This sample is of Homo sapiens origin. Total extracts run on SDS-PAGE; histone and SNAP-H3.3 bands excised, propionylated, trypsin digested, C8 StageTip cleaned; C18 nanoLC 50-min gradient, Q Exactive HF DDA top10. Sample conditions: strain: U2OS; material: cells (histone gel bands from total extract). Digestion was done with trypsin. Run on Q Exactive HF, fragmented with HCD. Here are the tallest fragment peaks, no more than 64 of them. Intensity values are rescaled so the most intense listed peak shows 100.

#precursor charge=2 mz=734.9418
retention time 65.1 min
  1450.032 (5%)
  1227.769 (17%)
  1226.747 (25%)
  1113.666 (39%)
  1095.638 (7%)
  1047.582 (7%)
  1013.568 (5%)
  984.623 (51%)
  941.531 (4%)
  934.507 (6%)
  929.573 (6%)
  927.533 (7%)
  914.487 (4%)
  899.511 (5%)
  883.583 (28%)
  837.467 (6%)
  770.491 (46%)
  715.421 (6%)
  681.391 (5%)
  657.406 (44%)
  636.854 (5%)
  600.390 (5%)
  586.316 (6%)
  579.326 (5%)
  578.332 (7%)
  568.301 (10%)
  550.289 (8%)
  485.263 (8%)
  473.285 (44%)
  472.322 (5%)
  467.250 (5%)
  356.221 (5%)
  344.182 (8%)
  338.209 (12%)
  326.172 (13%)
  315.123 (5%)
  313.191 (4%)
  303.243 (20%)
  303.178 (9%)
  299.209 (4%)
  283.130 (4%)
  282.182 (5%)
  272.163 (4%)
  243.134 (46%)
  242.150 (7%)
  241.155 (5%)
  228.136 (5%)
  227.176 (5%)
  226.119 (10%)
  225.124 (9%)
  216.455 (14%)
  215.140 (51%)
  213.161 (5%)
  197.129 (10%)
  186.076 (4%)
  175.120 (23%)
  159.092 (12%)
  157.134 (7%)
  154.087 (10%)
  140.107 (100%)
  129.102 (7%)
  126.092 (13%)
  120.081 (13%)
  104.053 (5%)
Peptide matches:
1) EILETLIK(prop)GLQR 90%
Modifications: propionylation on K8
Chemical formula: C66H117N17O20
Mass error: +2.0 ppm
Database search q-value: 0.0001
Protein: Glutamine--fructose-6-phosphate aminotransferase [isomerizing] 1 (GFPT1, Q06210)
Location: 18-29
Protein's organism: Homo sapiens
Residues the ladder does not order: E1-I2, G9-L10
Fragment annotation:
mz,ion
175.120,y(1) +R
303.178,y(2) +Q
473.285,y(4) +GL
657.406,y(5) +K(prop)
770.491,y(6) +I
883.583,y(7) +L
984.623,y(8) +T
1113.666,y(9) +E
1226.747,y(10) +L
243.134,b(2) +EI
356.221,b(3) +L
485.263,b(4) +E
586.316,b(5) +T
1095.638,y(9)-H2O
225.124,b(2)-H2O
338.209,b(3)-H2O
467.250,b(4)-H2O
568.301,b(5)-H2O
681.391,b(6)-H2O
215.140,a(2)
227.176,int(IL)
242.150,int(K(prop)G)
326.172,int(LET-H2O)
344.182,int(LET)